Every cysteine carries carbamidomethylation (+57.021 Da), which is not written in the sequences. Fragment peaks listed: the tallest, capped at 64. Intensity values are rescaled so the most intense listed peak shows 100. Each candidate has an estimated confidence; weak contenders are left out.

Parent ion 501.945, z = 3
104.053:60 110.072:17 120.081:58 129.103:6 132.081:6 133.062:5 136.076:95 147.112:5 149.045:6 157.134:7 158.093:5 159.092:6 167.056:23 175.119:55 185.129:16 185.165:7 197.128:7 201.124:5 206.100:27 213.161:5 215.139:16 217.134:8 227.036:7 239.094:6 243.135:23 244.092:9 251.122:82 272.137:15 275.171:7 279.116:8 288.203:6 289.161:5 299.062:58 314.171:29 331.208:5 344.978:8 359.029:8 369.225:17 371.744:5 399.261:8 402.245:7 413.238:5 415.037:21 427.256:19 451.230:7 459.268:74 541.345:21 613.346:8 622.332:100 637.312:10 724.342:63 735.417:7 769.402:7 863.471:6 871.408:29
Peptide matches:
#1 IEALVDQIYGINR (50%)
#2 IEALVDQLYGINR (50%)
Measured neutral mass: 1502.813 Da
Fragment matches under the best match: imm(Y) (136.076) | internal AL-CO (157.134) | y1-NH3 (158.093) | y1 (175.119) | internal AL (185.129) | internal LV-CO (185.165) | internal LV (213.161) | a2 (215.139) | b2 (243.135) | internal DQ (244.092) | y2-NH3 (272.137) | y2 (289.161) | b3 (314.171) | a4 (399.261) | y3 (402.245) | internal EALV (413.238) | b4 (427.256) | y4 (459.268) | y5 (622.332) | y6 (735.417) | y7 (863.471)
Likely interfering peptide: MFSWFER (2+, m/z 501.73): b2 (279.116) | y3 (451.230) | y4 (637.312) | y5 (724.342) | y6 (871.408)

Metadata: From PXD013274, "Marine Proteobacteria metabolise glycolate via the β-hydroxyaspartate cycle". This sample is of Paracoccus denitrificans PD1222 origin. Conditions of this sample: strain: PD1222; material: cells; time: mid-exponential phase; extract: SDS lysate, tryptic peptides (SP3). The digestion used trypsin. The instrument in this experiment was Q Exactive.